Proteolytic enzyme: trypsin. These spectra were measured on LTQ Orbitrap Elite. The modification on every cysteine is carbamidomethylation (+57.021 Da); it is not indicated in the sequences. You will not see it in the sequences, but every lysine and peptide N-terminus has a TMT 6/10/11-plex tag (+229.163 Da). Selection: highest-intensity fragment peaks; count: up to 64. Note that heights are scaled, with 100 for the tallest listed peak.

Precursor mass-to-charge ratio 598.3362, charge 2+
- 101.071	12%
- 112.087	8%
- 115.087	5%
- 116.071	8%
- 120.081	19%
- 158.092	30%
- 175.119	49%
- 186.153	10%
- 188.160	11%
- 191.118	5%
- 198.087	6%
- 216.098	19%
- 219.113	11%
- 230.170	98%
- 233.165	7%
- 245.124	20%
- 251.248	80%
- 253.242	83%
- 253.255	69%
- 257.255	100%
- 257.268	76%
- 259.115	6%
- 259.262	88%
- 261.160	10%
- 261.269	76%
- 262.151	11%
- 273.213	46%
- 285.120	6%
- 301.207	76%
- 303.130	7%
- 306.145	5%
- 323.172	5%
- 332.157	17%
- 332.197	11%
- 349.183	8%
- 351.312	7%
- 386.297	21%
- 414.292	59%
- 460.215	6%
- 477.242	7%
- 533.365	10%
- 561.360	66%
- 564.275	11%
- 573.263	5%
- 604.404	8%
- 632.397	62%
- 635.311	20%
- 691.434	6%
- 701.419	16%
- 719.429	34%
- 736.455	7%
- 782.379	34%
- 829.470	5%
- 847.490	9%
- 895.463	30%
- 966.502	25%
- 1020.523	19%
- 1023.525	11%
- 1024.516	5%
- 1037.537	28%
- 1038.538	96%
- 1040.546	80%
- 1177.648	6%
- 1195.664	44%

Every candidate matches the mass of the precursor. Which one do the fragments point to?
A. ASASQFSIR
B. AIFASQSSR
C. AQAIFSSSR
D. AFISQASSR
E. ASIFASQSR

Choice B (AIFASQSSR).

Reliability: very likely
Fragment matches:
intact tag 230.170
b1 301.207
b3 561.360
b4 632.397
b2 414.292
y1 175.119
a1 273.213
precursor 1195.664
y7 782.379
b5 719.429
y8 895.463
y1-NH3 158.092
a2 386.297
y6 635.311
y2-NH3 245.124
immonium F 120.081
y3-NH3 332.157
b5-H2O 701.419
immonium Q 101.071
y5 564.275
y2 262.151
int. IFA 332.197
a3 533.365
b6 847.490
a4 604.404
y3 349.183
immonium R-NH3 112.087
int. SQS 303.130
y4 477.242
a5 691.434
y4-NH3 460.215
int. SQS-H2O 285.120
b6-H2O 829.470
int. FAS 306.145